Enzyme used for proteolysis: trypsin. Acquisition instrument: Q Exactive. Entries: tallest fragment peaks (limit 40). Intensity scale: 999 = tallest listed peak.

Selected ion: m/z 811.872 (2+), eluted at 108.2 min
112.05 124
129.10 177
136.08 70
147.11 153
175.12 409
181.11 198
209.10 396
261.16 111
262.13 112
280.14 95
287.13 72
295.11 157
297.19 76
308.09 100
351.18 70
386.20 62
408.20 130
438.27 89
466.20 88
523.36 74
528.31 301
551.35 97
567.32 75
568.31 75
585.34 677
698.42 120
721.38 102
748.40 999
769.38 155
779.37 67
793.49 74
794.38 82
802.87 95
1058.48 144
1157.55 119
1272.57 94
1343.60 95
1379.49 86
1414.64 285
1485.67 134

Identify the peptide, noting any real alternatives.
HAAADVSSDYLGSSSR
Confidence: confident, 99%

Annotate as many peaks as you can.
immonium Y (136.08); y1 (175.12); a2 (181.11); b2 (209.10); b3-18 (262.13); b3 (280.14); b4 (351.18); b5 (466.20); y7 (769.38); precursor-18^2+ (802.87); y10 (1058.48); y11 (1157.55); y12 (1272.57); y13 (1343.60); y14 (1414.64); y15 (1485.67)

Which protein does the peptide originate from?
Protein piccolo isoform X1 (pcloa, A0AC58J9N3), residues 3831 to 3846.

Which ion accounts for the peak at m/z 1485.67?
m/z 1485.67 represents y15, namely the last 15 residues (AAADVSSDYLGSSSR), charge 1+.

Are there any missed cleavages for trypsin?
No missed cleavages.

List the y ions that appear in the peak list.
y1, y7, y10, y11, y12, y13, y14 and y15.